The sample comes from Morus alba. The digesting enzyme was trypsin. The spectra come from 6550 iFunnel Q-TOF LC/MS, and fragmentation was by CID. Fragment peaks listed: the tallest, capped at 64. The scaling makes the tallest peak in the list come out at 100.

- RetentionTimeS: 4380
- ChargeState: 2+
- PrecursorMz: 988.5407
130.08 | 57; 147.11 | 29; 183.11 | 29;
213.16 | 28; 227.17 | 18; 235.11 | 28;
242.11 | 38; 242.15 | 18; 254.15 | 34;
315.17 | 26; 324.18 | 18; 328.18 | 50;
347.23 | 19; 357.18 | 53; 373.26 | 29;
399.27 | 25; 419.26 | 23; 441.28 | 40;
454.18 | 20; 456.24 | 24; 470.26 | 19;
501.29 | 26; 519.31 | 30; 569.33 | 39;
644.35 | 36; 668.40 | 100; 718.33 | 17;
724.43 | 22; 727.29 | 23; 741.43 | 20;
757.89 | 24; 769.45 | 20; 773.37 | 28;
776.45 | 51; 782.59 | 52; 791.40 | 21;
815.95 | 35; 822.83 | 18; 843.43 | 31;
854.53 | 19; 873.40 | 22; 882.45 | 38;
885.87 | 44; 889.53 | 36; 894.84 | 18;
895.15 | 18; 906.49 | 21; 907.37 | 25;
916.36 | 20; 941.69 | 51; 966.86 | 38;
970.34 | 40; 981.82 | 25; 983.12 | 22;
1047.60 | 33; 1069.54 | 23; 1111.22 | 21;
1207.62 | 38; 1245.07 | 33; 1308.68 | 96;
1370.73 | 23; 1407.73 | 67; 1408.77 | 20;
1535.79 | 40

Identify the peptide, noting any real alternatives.
LVDLQVTC[Carbamidomethyl]GTLGLSTATVK, probability 99%

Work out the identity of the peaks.
  130.08 y1-NH3
  147.11 y1
  213.16 b2
  328.18 b3
  347.23 y3
  357.18 int DLQ
  456.24 int VDLQ
  519.31 y5
  569.33 b5
  668.40 b6
  769.45 b7
  776.45 y8
  815.95 y16-H2O^2
  882.45 y17^2
  889.53 y9
  1047.60 y11
  1069.54 b10-H2O
  1207.62 y12
  1308.68 y13
  1370.73 b13
  1407.73 y14
  1535.79 y15